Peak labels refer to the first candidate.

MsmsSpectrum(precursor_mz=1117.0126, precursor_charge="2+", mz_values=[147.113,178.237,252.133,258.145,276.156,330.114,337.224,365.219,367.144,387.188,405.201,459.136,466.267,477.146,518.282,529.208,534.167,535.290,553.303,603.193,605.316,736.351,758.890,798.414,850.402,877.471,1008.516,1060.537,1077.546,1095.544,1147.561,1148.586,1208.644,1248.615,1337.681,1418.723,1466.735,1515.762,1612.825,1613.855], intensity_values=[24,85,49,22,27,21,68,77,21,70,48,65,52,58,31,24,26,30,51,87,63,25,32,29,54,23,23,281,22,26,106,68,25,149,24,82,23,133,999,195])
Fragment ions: 147.113 [y1], 276.156 [y2], 405.201 [y3], 518.282 [y4], 605.316 [y5], 736.351 [y6], 850.402 [y7], 1060.537 [y9], 1147.561 [y10], 1248.615 [y11], 1418.723 [y13], 1515.762 [y14], 1612.825 [y15], 330.114 [b3], 477.146 [b4], 534.167 [b5], 258.145 [y2-H2O], 387.188 [y3-H2O], 798.414 [y15-NH3++], 459.136 [b4-H2O], 603.193 [b6-H2O], 252.133 [int(PPG)], 365.219 [int(PPGL)], 466.267 [int(PPGLT)]
ID: [Gln->pyro-Glu]-QMSM[Oxidation]GSPPGLTSPLNMSIEEK (prob. 90%); alternatively [Gln->pyro-Glu]-QM[Oxidation]SMGSPPGLTSPLNMSIEEK (prob. 5%)
Modified residues: cyclisation to pyroglutamate on the N-terminus and oxidation on M4; Monoisotopic mass: 2232.0112 Da; Precursor error: -0.3 ppm; Intensity explained: 78%; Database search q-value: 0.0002

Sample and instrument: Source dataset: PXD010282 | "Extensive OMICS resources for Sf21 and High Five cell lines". Species listed for the study: Spodoptera frugiperda and Trichoplusia ni. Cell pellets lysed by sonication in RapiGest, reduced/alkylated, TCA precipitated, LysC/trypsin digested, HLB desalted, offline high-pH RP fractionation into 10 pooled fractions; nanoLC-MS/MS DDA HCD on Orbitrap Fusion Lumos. Experimental condition: strain: High Five; material: cells; extract: tryptic peptides, high pH reversed-phase prefractionated; method: MaxQuant Andromeda peak list, HCD FTMS. Protease used: trypsin. These are deconvoluted peaks, so an ion of higher charge, the precursor included, can appear at its 1+ m/z.